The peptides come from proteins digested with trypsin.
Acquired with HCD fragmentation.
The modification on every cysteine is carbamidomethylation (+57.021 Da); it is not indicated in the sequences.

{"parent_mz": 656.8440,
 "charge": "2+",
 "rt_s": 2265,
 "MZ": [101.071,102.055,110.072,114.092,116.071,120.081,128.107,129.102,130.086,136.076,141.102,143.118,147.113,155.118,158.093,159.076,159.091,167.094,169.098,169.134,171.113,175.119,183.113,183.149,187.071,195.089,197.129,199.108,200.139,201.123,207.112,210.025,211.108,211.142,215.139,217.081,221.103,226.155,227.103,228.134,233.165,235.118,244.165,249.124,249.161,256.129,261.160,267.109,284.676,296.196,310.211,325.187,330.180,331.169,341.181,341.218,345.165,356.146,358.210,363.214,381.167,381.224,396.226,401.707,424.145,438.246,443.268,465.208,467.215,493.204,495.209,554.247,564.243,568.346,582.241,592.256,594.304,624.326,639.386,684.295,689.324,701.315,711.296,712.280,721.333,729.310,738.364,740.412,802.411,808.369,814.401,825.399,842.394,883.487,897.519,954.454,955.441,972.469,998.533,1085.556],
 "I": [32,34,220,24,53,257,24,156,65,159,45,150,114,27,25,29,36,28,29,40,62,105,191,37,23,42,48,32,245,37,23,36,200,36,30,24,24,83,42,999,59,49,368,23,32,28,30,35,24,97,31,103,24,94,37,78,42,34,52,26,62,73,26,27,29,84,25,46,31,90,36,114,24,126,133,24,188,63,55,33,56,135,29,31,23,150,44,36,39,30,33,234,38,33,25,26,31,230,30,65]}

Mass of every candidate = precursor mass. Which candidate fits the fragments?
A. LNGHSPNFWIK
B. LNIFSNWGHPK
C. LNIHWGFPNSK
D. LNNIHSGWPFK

LNIFSNWGHPK (B). How many b and y ions match? 3 for A, 11 for B, 5 for C and 3 for D.

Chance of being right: 99%
Fragment matches: 110.07: imm(H) | 120.08: imm(F) | 129.10: y1-H2O | 130.09: y1-NH3 | 147.11: y1 | 159.09: imm(W) | 167.09: GH-CO internal | 195.09: GH internal | 200.14: a2 | 211.11: b2-NH3 | 226.16: y2-H2O | 228.13: b2 | 233.17: IF-CO internal | 235.12: HP internal | 244.17: y2 | 261.16: IF internal | 341.22: b3 | 363.21: y3-H2O | 381.17: WGH internal | 381.22: y3 | 438.25: y4 | 495.21: NWGH internal | 624.33: y5 | 738.36: y6 | 808.37: y7-NH3 | 825.40: y7 | 954.45: y8-H2O | 955.44: y8-NH3 | 972.47: y8 | 1085.56: y9